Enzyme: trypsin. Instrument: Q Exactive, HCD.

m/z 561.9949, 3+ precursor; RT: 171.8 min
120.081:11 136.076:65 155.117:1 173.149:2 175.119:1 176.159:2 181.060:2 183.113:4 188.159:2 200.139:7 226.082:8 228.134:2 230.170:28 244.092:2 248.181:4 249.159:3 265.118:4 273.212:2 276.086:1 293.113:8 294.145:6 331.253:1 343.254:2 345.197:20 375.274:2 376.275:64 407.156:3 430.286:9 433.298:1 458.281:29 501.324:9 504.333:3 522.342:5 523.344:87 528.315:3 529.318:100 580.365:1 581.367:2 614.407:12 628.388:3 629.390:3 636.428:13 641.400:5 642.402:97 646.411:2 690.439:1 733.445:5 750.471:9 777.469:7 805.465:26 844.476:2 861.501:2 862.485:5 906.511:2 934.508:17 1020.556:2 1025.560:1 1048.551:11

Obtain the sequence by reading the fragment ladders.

The precursor has m/z 561.9949 and charge 3+, which gives a neutral mass of 1682.963 Da.

Take water plus a proton (19.018) as the start and read the y series from the C-terminus:
y1 376.275: +357.257 = K(+229.16)
y2 523.344: +147.069 = F
y3 636.428: +113.084 = L/I
y4 750.471: +114.043 = N
Difference between MH+ and the last y ion: 933.50 = a gap of unknown composition

In the b series, reading runs from the N-terminus and begins at a proton (1.007):
b1 345.197: +344.190 = D with the terminal +229.16
b2 458.281: +113.084 = L/I
b3 529.318: +71.037 = A
b4 642.402: +113.084 = L/I
b5 805.465: +163.063 = Y
b6 934.508: +129.043 = E
b7 1048.551: +114.043 = N
How far from the last b ion to MH+ minus water? 617.41 = a gap of unknown composition

[TMT6plex]-DLALYENLFK[TMT6plex], calculated mass 1682.965 Da, is the peptide that was matched. These steps cannot tell L from I.

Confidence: almost certain
Identified fragments:
ion	m/z
y1	376.275
y2	523.344
y3	636.428
y4	750.471
b1	345.197
b2	458.281
b3	529.318
b4	642.402
b5	805.465
b6	934.508
b7	1048.551
y4-NH3	733.445
y5-H2O	861.501
y5-NH3	862.485
y6-NH3	1025.560
a2	430.286
a3	501.324
a4	614.407
a5	777.469
a6	906.511
a7	1020.556
int NL-CO	200.139
int EN-H2O	226.082
int NL	228.134
int EN	244.092
int YE-CO	265.118
int YE	293.113
int YEN	407.156
F immonium	120.081
Y immonium	136.076
cleaved tag	230.170